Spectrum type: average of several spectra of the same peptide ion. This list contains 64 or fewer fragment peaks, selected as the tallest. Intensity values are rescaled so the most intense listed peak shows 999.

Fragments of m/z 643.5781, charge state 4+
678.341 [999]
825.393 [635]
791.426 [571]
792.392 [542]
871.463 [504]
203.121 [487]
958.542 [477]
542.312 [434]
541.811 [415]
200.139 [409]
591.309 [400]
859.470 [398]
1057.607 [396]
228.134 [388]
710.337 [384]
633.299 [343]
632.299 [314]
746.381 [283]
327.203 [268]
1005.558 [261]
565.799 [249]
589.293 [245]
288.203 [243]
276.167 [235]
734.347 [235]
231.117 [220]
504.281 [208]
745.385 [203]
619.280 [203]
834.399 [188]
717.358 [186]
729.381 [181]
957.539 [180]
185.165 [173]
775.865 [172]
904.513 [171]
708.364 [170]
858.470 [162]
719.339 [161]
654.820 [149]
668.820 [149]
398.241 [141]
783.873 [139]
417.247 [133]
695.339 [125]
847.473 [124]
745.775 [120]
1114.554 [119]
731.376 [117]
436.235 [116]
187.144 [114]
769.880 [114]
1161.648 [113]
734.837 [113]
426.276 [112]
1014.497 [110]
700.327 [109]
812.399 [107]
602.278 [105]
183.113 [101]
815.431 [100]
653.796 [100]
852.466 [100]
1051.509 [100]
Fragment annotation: 288.203 = y2 +LR, 417.247 = y3 +E, 504.281 = y4 +S, 591.309 = y5 +S, 678.341 = y6 +S, 791.426 = y7 +L, 904.513 = y8 +I, 1005.558 = y9 +T, 1161.648 = y11 +GV, 1114.554 = y20++, 231.117 = b2 +VM, 734.347 = b13++, 783.873 = b14++ +V, 834.399 = b15++ +T, 632.299 = b11-H2O++, 825.393 = b15-H2O++, 203.121 = a2, 734.837 = b13++ isotope
Best candidate: VMLAEAM[Oxidation]RPEHEGVTILSSSELR
Conf.: 0.60
Alternative assignments: VMLAESMRPEHEGVTILSSSELR (0.35)

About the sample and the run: The sample comes from Escherichia coli. How were the ions fragmented? By HCD.